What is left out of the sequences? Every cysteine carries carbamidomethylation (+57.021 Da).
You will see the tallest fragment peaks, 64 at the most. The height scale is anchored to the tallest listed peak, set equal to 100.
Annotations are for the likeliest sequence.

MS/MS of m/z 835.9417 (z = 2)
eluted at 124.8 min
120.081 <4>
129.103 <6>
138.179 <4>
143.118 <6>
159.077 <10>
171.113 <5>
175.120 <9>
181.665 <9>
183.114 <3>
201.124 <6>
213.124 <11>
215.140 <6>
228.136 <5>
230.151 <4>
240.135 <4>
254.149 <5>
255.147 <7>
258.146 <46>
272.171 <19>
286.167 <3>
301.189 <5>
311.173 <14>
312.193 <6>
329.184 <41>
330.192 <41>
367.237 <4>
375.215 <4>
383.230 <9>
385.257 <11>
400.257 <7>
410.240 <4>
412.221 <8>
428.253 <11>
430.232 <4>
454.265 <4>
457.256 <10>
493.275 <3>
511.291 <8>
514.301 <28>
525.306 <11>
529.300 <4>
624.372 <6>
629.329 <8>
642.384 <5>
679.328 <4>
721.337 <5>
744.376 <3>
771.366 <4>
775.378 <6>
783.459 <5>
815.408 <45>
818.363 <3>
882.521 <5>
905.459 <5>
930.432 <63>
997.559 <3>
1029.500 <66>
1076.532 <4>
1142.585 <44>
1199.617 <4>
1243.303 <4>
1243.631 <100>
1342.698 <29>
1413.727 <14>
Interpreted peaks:
175.120,y1 +R
272.171,y2 +P
385.257,y3 +L
514.301,y4 +E
629.329,y5 +D
815.408,y6 +W
930.432,y7 +D
1029.500,y8 +V
1142.585,y9 +L
1243.631,y10 +T
1342.698,y11 +V
1413.727,y12 +A
159.077,b2 +TG
258.146,b3 +V
329.184,b4 +A
428.253,b5 +V
529.300,b6 +T
642.384,b7 +L
255.147,y2-NH3
240.135,b3-H2O
311.173,b4-H2O
410.240,b5-H2O
511.291,b6-H2O
624.372,b7-H2O
230.151,a3
301.189,a4
400.257,a5
143.118,int(VA-CO)
171.113,int(VA)
183.114,int(VT-H2O)
201.124,int(VT)
215.140,int(TL)
228.136,int(GVA)
Shortlist:
* TGVAVTLVDWDELPR [99%]
Modified residues: none | Monoisotopic mass: 1669.8675 Da | Share of listed intensity explained: 76% | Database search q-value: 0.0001 | From protein: RNA helicase (rhlE, O05855) | Location: 367-381 | Measured neutral mass: 1669.869 Da | Order not shown by the fragments: T1-G2

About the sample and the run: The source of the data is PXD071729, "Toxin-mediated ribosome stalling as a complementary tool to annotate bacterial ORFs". Source organism: Mycobacterium tuberculosis H37Rv. Enzyme used for proteolysis: trypsin. MS instrument: Orbitrap Eclipse.